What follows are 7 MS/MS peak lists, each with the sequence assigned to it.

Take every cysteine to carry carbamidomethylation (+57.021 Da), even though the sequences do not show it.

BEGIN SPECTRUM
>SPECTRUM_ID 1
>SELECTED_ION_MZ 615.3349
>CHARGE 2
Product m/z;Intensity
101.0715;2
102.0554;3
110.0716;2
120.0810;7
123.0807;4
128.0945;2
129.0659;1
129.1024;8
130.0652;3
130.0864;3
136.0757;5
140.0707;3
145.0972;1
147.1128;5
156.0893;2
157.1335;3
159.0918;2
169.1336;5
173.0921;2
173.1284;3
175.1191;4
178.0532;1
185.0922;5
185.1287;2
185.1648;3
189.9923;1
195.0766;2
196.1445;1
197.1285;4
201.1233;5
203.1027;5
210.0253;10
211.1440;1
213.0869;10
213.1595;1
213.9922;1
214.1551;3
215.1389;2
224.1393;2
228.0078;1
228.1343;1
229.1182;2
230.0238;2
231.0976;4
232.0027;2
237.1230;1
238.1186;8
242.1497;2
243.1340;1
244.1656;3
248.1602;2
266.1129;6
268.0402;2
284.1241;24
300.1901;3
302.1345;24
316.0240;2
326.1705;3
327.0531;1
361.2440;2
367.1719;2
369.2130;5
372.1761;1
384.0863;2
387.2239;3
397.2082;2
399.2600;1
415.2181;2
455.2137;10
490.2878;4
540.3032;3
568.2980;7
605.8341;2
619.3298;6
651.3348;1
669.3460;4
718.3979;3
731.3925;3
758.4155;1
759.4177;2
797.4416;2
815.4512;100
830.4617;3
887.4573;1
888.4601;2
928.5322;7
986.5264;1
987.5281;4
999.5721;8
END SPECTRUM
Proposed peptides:
* ETALPVEEITK (99%)
Fragment annotation:
102.06  a1
129.10  y1-H2O
130.09  y1-NH3
145.10  internal-TA-CO
147.11  y1
157.13  internal-AL-CO
169.13  internal-PV-CO
173.09  internal-TA
185.13  internal-AL
197.13  internal-PV
201.12  internal-VE-CO
203.10  a2
211.14  internal-LP
213.09  b2-H2O
215.14  internal-IT
229.12  internal-VE
231.10  b2
243.13  internal-EI
248.16  y2
284.12  b3-H2O
302.13  b3
326.17  internal-PVE
361.24  y3
372.18  internal-EEI
387.22  a4
397.21  b4-H2O
415.22  b4
455.21  internal-PVEE
490.29  y4
568.30  internal-PVEEI
619.33  y5
669.35  internal-PVEEIT
718.40  y6
797.44  y7-H2O
815.45  y7
928.53  y8
999.57  y9

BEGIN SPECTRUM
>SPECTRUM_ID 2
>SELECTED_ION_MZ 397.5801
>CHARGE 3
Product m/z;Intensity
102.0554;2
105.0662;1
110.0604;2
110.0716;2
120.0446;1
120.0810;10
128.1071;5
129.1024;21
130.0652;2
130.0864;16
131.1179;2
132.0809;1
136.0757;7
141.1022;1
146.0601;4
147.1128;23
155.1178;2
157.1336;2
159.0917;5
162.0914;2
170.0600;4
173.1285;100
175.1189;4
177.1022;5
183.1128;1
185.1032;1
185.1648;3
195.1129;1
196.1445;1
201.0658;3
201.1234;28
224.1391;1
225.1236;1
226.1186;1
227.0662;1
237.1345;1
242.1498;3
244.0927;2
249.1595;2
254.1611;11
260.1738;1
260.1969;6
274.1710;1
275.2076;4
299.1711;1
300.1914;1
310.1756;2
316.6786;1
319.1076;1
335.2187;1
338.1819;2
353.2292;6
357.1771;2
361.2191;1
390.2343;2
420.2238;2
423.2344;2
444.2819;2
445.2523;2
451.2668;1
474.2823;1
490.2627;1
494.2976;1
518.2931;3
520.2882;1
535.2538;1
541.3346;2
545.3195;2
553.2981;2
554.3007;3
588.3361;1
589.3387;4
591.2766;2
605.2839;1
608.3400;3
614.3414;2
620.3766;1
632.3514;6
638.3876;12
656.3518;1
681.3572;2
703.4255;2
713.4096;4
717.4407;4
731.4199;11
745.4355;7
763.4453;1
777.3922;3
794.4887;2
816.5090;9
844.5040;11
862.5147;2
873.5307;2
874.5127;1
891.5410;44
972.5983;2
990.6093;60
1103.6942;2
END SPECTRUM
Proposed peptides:
* SIVPRPPPSLK (99%)
Fragment annotation:
129.10  y1-H2O
130.09  y1-NH3
147.11  y1
173.13  a2
183.11  b2-H2O
195.11  internal-PP
201.12  b2
254.16  internal-PR
260.20  y2
300.19  b3
353.23  internal-VPR
444.28  y4
541.33  y5
545.32  internal-PRPPP
620.38  y6-H2O
632.35  internal-PRPPPS
638.39  y6
794.49  y7
816.51  a8
844.50  b8
873.53  y8-H2O
874.51  y8-NH3
891.54  y8
972.60  y9-H2O
990.61  y9
1103.69  y10

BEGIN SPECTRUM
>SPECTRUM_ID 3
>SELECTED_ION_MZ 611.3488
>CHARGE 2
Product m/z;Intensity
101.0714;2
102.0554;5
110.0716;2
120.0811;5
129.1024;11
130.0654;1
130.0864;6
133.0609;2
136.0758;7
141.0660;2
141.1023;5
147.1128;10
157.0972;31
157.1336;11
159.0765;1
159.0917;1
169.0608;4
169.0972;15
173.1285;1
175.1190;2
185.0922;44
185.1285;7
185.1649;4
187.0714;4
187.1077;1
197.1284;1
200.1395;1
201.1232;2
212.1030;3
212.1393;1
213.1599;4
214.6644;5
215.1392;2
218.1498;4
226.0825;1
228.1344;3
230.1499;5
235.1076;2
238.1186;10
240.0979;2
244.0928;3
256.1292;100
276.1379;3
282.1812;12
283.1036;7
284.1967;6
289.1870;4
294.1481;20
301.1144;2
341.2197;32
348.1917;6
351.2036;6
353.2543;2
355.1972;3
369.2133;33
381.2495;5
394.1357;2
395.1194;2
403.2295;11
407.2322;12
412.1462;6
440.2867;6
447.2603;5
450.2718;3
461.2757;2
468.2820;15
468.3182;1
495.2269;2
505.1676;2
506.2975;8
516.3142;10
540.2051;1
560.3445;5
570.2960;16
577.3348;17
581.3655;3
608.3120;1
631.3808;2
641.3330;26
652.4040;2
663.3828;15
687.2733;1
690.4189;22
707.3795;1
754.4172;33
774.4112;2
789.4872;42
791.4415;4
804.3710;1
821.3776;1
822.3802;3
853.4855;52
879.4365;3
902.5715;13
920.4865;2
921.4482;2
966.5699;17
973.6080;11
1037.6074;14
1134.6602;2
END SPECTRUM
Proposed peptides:
* SPAIVIAYLM[Oxidation]K (99%)
Fragment annotation:
129.10  y1-H2O
130.09  y1-NH3
136.08  Imm-Y
141.10  internal-PA-CO
147.11  y1
157.10  a2
157.13  internal-AI-CO
169.10  internal-PA
185.09  b2
185.13  internal-AI
185.16  internal-IV-CO
213.16  internal-IV
228.13  a3
230.15  y2-CH4SO
235.11  internal-AY
238.12  b3-H2O
256.13  b3
276.14  y2-H2O
282.18  internal-PAI
284.20  internal-AIV
294.15  y2
341.22  a4
348.19  internal-IAY
351.20  b4-H2O
369.21  b4
381.25  internal-PAIV
407.23  y3
440.29  a5
447.26  internal-VIAY
450.27  b5-H2O
461.28  internal-IAYL
468.28  b5
495.23  internal-AYLM[Oxidation]
506.30  y4-CH4SO
570.30  y4
577.33  y5-CH4SO
581.37  b6
641.33  y5
652.40  b7
690.42  y6-CH4SO
754.42  y6
789.49  y7-CH4SO
853.49  y7
902.57  y8-CH4SO
966.57  y8
973.61  y9-CH4SO
1037.61  y9
1134.66  y10

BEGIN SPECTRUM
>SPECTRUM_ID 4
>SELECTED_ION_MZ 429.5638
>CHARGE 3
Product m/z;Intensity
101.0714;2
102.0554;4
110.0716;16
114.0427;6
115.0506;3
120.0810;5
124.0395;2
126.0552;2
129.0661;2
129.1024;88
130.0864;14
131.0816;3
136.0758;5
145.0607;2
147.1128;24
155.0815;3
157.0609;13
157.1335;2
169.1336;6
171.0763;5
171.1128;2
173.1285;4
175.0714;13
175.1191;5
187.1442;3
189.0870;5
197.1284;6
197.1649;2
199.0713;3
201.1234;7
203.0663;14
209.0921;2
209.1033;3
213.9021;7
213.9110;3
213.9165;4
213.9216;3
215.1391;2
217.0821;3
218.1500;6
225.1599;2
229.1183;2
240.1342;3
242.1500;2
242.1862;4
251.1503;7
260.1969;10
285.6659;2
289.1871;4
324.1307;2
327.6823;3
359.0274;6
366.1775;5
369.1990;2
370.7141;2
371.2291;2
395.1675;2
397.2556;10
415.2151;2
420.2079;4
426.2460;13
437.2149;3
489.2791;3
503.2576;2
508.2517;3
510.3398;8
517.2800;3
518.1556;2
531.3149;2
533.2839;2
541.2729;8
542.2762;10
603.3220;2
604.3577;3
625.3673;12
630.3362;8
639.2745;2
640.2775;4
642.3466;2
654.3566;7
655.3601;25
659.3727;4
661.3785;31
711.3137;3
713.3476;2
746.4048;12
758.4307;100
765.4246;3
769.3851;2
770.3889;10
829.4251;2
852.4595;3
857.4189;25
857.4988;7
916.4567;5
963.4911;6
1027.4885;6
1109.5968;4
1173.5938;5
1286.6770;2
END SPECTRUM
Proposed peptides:
* LKESGM[Oxidation]DLHLK (99%)
Fragment annotation:
102.06  Imm-E
110.07  Imm-H
129.10  y1-H2O
130.09  y1-NH3
147.11  y1
225.16  b2-NH3
242.19  b2
260.20  y2
371.23  b3
397.26  y3
415.22  y7²⁺
510.34  y4
625.37  y5
713.35  b7-CH4SO
765.42  y7-CH4SO
829.43  y7
852.46  y8-CH4SO
916.46  y8
963.49  b9-CH4SO
1027.49  b9
1109.60  y10-CH4SO
1173.59  y10
1286.68  precursor

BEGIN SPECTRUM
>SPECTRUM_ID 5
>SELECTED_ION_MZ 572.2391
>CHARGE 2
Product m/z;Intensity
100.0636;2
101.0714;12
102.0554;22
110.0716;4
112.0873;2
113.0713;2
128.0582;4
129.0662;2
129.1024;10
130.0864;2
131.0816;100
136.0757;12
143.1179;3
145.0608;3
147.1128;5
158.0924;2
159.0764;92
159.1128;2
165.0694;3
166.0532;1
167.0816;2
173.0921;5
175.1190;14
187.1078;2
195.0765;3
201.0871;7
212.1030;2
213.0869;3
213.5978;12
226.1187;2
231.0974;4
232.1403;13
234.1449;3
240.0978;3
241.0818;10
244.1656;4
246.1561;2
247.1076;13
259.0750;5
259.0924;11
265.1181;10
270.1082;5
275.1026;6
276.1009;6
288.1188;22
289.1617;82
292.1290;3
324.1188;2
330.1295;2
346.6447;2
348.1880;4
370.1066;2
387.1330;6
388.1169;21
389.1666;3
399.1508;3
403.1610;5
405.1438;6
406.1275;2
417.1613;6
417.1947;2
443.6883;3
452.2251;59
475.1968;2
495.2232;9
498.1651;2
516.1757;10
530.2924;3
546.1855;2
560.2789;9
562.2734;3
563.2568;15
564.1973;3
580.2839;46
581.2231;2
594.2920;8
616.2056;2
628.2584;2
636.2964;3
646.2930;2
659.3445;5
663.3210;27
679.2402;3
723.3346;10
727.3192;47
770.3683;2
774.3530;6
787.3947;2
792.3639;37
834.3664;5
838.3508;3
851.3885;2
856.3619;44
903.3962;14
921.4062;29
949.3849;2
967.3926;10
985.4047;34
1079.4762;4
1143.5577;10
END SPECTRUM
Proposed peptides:
* SAEEM[Oxidation]QYGGR (99%)
Fragment annotation:
101.07  Imm-Q
102.06  Imm-E
112.09  Imm-R-NH3
131.08  a2
136.08  Imm-Y
158.09  y1-NH3
159.08  b2
173.09  internal-AE-CO
175.12  y1
201.09  internal-AE
231.10  internal-EE-CO
232.14  y2
241.08  internal-EE-H2O
259.09  internal-EE
270.11  b3-H2O
276.10  internal-M[Oxidation]Q
288.12  b3
289.16  y3
292.13  internal-QY
330.13  internal-AEE
387.13  internal-EM[Oxidation]Q-H2O
388.12  internal-EEM[Oxidation]-H2O
389.17  a4
399.15  b4-H2O
405.14  internal-EM[Oxidation]Q
406.13  internal-EEM[Oxidation]
417.16  b4
452.23  y4
546.19  b5-H2O
563.26  y5-NH3
564.20  b5
580.28  y5
628.26  b6-CH4SO
663.32  y6-CH4SO
727.32  y6
792.36  y7-CH4SO
838.35  y7-H2O
856.36  y7
921.41  y8-CH4SO
967.39  y8-H2O
985.40  y8

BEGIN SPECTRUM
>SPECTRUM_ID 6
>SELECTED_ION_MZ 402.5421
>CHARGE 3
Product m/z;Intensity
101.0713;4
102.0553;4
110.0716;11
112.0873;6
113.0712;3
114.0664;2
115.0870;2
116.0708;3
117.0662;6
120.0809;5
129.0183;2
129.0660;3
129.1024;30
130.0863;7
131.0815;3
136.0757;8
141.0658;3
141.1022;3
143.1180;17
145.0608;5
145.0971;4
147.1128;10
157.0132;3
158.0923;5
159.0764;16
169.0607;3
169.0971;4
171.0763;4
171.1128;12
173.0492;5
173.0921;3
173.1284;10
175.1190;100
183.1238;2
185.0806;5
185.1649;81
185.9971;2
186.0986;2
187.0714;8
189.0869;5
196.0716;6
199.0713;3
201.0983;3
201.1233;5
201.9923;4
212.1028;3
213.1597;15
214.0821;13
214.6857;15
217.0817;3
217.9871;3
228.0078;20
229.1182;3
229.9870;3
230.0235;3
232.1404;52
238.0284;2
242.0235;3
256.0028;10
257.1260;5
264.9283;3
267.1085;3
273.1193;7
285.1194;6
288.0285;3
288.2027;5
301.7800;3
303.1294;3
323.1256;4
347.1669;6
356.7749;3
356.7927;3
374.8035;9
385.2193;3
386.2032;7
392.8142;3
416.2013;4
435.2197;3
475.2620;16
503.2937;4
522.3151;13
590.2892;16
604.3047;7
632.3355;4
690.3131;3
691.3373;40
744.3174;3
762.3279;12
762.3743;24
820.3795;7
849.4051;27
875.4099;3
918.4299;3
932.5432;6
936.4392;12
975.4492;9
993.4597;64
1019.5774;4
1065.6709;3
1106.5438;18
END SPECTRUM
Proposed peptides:
* VLGSSATDKDGR (99%)
Fragment annotation:
112.09  Imm-R-NH3
117.07  internal-GS-CO
131.08  internal-SA-CO
141.07  internal-SA-H2O
143.12  internal-LG-CO
145.06  internal-GS
145.10  internal-AT-CO
158.09  y1-NH3
159.08  internal-SA
171.11  internal-LG
173.09  internal-AT
175.12  y1
185.16  a2
189.09  internal-TD-CO
199.07  internal-TD-H2O
213.16  b2
217.08  internal-TD
232.14  y2
303.13  internal-GSSA
347.17  y3
416.20  y8-H2O²⁺
475.26  y4
590.29  y5
691.34  y6
762.37  y7
849.41  y8
918.43  y9-H2O
936.44  y9
975.45  y10-H2O
993.46  y10
1106.54  y11

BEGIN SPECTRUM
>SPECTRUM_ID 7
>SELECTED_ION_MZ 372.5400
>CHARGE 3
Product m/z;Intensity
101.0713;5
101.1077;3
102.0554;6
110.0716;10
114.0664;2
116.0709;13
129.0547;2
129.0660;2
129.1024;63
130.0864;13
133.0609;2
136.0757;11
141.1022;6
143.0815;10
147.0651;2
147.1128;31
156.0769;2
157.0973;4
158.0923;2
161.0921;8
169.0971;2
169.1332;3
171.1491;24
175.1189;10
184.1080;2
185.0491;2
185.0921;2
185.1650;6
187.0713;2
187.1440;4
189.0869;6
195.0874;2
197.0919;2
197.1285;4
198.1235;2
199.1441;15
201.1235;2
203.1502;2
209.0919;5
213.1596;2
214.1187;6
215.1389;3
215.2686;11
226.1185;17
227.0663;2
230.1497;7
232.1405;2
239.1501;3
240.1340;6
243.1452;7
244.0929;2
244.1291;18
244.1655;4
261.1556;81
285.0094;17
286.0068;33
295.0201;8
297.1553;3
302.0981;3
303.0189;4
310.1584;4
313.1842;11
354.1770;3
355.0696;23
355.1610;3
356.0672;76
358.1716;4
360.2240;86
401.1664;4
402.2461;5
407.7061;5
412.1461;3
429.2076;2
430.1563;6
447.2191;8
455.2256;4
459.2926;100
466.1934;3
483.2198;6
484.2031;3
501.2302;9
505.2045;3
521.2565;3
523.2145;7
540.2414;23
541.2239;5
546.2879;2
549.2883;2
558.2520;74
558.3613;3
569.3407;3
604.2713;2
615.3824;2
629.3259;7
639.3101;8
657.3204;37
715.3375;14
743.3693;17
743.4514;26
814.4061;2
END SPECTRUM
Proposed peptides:
* KQDEGVVVNK (99%)
Fragment annotation:
101.07  Imm-Q
101.11  a1
102.06  Imm-E
129.10  y1-H2O
130.09  y1-NH3
147.11  y1
157.10  internal-GV
171.15  internal-VV-CO
187.07  internal-EG
199.14  internal-VV
214.12  internal-VN
230.15  y4²⁺
239.15  b2-H2O
240.13  b2-NH3
243.15  y2-H2O
244.09  internal-QD
244.13  y2-NH3
261.16  y2
302.10  internal-DEG
313.18  internal-VVN
354.18  b3-H2O
355.16  b3-NH3
360.22  y3
401.17  internal-DEGV
430.16  internal-QDEG
459.29  y4
483.22  b4-H2O
484.20  b4-NH3
501.23  b4
540.24  b5-H2O
541.22  b5-NH3
558.25  b5
558.36  y5
615.38  y6
629.33  a6
639.31  b6-H2O
657.32  b6

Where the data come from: Sample source (organism): Nicotiana benthamiana. The digesting enzyme was trypsin. Peaks come from MaxQuant's processed lists, in which most multiply charged fragments are given as 1+.